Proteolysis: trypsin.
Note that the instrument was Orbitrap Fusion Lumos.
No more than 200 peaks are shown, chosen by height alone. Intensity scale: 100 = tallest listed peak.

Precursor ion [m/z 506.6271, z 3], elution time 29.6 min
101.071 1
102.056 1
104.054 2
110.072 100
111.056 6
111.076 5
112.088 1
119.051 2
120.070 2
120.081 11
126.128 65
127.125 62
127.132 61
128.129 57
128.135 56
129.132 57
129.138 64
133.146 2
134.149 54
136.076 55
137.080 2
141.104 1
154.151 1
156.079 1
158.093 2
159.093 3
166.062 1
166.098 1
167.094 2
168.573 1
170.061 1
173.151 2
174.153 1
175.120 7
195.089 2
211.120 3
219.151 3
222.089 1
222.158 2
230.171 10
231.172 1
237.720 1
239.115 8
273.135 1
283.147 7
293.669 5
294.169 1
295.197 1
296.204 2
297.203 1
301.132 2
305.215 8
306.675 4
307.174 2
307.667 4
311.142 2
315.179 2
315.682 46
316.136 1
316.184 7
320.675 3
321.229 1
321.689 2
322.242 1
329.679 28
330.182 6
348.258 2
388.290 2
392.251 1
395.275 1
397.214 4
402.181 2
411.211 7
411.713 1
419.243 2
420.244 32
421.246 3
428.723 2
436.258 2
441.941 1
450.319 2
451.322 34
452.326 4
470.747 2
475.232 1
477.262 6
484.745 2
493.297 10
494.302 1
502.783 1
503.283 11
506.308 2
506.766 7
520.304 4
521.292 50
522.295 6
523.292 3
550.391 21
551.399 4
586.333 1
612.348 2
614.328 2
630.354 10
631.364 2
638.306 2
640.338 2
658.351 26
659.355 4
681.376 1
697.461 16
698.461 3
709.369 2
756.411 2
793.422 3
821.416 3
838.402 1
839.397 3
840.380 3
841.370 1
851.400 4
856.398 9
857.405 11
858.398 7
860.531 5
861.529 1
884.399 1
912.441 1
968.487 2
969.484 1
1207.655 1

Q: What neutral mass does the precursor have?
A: The value is 1516.859 Da, the product of (m/z − 1.00728) and 3.

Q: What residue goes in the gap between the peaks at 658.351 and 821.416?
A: Measured gap 163.065 versus residue mass 163.063: a match to tyrosine (Y).

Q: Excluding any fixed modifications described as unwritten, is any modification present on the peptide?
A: Yes. Modification list: a TMTpro tag on the N-terminus and a TMTpro tag on K7.

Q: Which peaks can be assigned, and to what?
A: 451.322 = y1+, 550.391 = y2+, 697.461 = y3+, 860.531 = y4+, 420.244 = b1+, 521.292 = b2+, 658.351 = b3+, 329.679 = b3++, 821.416 = b4+, 411.211 = b4++, 968.487 = b5+, 484.745 = b5++, 503.283 = b2-H2O+, 640.338 = b3-H2O+, 320.675 = b3-H2O++, 392.251 = a1+, 493.297 = a2+, 630.354 = a3+, 793.422 = a4+, 211.120 = int TH-CO, 239.115 = int TH, 273.135 = int HY-CO, 283.147 = int YF-CO, 301.132 = int HY, 311.142 = int YF, 402.181 = int THY, 110.072 = immonium H, 120.081 = immonium F, 136.076 = immonium Y, 305.215 = intact tag, 126.128 = reporter ion, 127.125 = reporter ion, 127.132 = reporter ion, 128.129 = reporter ion, 128.135 = reporter ion, 129.132 = reporter ion, 129.138 = reporter ion, 133.146 = reporter ion, 134.149 = reporter ion, 111.076 = immonium H 13C, 137.080 = immonium Y 13C, 330.182 = b3++ 13C, 411.713 = b4++ 13C, 421.246 = b1+ 13C, 452.326 = y1+ 13C, 494.302 = a2+ 13C, 522.295 = b2+ 13C, 551.399 = y2+ 13C, 659.355 = b3+ 13C, 698.461 = y3+ 13C, 861.529 = y4+ 13C, 969.484 = b5+ 13C

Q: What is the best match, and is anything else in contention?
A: {"(+304.21)-DTHYFVK(+304.21)": "99%"}

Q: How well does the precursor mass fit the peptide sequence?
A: The deviation from the calculated m/z of 506.6251 is +3.9 ppm.

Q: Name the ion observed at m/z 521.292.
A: Identity of m/z 521.292: b2+ - the first 2 residues (DT), charge 1+.